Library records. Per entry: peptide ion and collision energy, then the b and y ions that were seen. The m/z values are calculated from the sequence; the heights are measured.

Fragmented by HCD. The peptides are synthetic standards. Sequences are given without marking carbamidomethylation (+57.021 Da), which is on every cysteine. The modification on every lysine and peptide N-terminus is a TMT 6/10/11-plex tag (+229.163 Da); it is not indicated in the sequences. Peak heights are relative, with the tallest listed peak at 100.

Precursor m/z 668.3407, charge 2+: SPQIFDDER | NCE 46
175.1190(74) = y1; 304.1616(100) = y2; 317.2022(32) = b1; 341.1456(1) = y5 2+; 414.2550(2) = b2; 419.1885(19) = y3; 534.2155(2) = y4; 542.3136(34) = b3; 655.3976(5) = b4; 681.2839(4) = y5;
794.3679(3) = y6; 917.4930(1) = b6; 922.4265(1) = y7; 1019.4792(5) = y8

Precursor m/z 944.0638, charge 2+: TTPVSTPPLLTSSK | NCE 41
331.2179(100) = b1; 376.2757(35) = y1; 432.2656(98) = b2; 463.3078(33) = y2; 487.8078(2) = y7 2+; 529.3184(3) = b3; 536.3342(11) = y8 2+; 550.3398(38) = y3; 628.3867(33) = b4; 651.3875(41) = y4;
715.4188(35) = b5; 728.4346(2) = y12 2+; 764.4716(23) = y5; 816.4664(16) = b6; 877.5556(7) = y6; 913.5192(3) = b7; 974.6083(21) = y7; 1071.6611(45) = y8; 1123.6560(2) = b9; 1172.7089(3) = y9;
1259.7408(3) = y10; 1455.8621(2) = y12

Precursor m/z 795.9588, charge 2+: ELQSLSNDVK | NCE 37
359.2128(94) = b1; 376.2757(72) = y1; 472.2969(64) = b2; 475.3441(100) = y2; 590.3711(15) = y3; 600.3555(57) = b3; 687.3875(51) = b4; 704.4140(16) = y4; 791.4460(38) = y5; 800.4716(26) = b5;
887.5035(15) = b6; 904.5301(19) = y6; 991.5621(30) = y7; 1001.5465(9) = b7; 1116.5735(61) = b8; 1119.6207(15) = y8; 1215.6418(12) = b9; 1232.7048(17) = y9

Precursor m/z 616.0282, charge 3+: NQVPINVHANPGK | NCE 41
265.6786(3) = y3 2+; 344.2131(9) = b1; 376.2757(17) = y1; 426.7481(3) = y6 2+; 433.2972(14) = y2; 472.2717(59) = b2; 530.3500(79) = y3; 566.3273(3) = b8 2+; 571.3401(100) = b3; 601.8458(1) = b9 2+;
644.3929(25) = y4; 668.3929(4) = b4; 715.4300(21) = y5; 781.4769(16) = b5; 852.4889(5) = y6; 895.5199(38) = b6; 994.5883(16) = b7

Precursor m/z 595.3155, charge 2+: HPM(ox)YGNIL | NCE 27
132.1019(1) = y1; 245.1860(5) = y2; 367.2291(18) = b1; 387.6939(5) = b4 2+; 416.2047(8) = b5 2+; 473.2261(100) = b6 2+; 529.7682(60) = b7 2+; 579.3137(1) = y5; 611.3173(6) = b3; 774.3806(2) = b4;
823.4019(3) = y7; 831.4021(3) = b5; 945.4450(9) = b6

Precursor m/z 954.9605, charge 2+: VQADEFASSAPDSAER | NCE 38
175.1190(41) = y1; 304.1616(3) = y2; 329.2386(49) = b1; 375.1987(5) = y3; 457.2972(35) = b2; 462.2307(100) = y4; 528.3343(10) = b3; 577.2576(2) = y5; 643.3613(36) = b4; 674.3104(12) = y6;
745.3475(7) = y7; 772.4039(22) = b5; 832.3795(5) = y8; 919.4723(15) = b6; 1077.5414(4) = b8; 1137.5171(8) = y11; 1164.5735(4) = b9; 1235.6106(4) = b10; 1266.5597(13) = y12; 1381.5867(4) = y13;
1447.6903(3) = b12; 1452.6238(5) = y14; 1580.6824(4) = y15; 1734.8020(2) = b15

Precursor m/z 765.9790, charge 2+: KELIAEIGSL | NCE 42
132.1019(11) = y1; 219.1339(14) = y2; 276.1554(3) = y3; 507.3416(85) = b5 2+; 571.8629(100) = b6 2+; 587.4281(9) = b1; 628.4049(8) = b7 2+; 656.9156(8) = b8 2+; 716.4707(14) = b2; 829.5547(15) = b3;
942.6389(10) = b4; 1013.6760(10) = b5; 1142.7185(11) = b6

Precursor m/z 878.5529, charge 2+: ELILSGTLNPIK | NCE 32
359.2128(41) = b1; 376.2757(66) = y1; 472.2969(60) = b2; 489.3598(4) = y2; 585.3809(74) = b3; 586.4125(100) = y3; 698.4650(52) = b4; 700.4555(38) = y4; 785.4970(30) = b5; 813.5396(14) = y5;
842.5185(10) = b6; 914.5872(8) = y6; 943.5662(22) = b7; 971.6087(30) = y7; 1056.6503(18) = b8; 1058.6407(48) = y8; 1170.6931(53) = b9; 1171.7247(66) = y9; 1267.7460(4) = b10; 1284.8088(19) = y10;
1380.8300(13) = b11; 1397.8929(18) = y11

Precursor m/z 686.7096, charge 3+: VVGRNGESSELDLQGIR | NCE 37
175.1190(64) = y1; 321.2184(21) = b4 2+; 329.2386(29) = b1; 345.2245(14) = y3; 378.2399(7) = b5 2+; 428.3070(14) = b2; 471.2719(21) = b7 2+; 473.2831(14) = y4; 485.3285(7) = b3; 586.3671(100) = y5;
622.8253(29) = b10 2+; 679.3673(14) = b11 2+; 701.3940(36) = y6; 736.8807(100) = b12 2+; 793.4228(14) = b13 2+; 814.4781(21) = y7; 885.9628(7) = b15 2+; 942.5048(7) = b16 2+; 943.5208(14) = y8; 1117.5848(14) = y10